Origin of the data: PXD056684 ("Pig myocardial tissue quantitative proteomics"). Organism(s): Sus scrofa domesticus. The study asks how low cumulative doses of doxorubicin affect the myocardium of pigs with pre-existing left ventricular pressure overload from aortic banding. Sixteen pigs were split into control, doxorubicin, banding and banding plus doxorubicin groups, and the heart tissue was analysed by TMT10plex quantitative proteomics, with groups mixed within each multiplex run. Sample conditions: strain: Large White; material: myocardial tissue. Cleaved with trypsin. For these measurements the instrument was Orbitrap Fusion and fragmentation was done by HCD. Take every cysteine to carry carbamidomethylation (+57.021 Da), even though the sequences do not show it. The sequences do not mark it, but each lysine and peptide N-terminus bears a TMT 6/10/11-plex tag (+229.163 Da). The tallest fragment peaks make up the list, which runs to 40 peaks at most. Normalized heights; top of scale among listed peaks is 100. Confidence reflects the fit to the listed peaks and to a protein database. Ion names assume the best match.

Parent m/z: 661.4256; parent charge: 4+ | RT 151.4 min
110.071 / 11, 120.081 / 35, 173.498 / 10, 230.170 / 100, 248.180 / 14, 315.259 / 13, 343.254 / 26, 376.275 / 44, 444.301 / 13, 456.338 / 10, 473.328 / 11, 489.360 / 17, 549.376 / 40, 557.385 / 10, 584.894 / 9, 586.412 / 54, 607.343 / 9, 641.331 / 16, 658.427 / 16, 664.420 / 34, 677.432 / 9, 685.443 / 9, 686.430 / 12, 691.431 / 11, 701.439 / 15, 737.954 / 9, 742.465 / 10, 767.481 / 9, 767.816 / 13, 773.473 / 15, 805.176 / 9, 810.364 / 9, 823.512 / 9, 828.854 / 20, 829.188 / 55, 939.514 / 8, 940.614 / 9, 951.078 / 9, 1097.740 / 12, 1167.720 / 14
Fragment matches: y1 376.275, y2 489.360, y3 586.412, y6 1097.740, y6²⁺ 549.376, y7²⁺ 584.894, y8²⁺ 658.427, y15³⁺ 767.481, b1 343.254, b2 444.301, b3 557.385, b4 685.443, b5 742.465, b8²⁺ 664.420, b9²⁺ 737.954, b10²⁺ 773.473, b13³⁺ 686.430, a1 315.259, Imm-F 120.081, cleaved tag 230.170, y15³⁺ 13C 767.816
Top candidate: LTIQGLKDFAPGKPLK
Confidence: 99%
Modified residues: only the fixed ones; Molecular formula: C113[13C]16H216N24[15N]4O29; Explained intensity: 66%; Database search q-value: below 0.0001; Order not fixed by the main ion series: L6-D8, P11-K13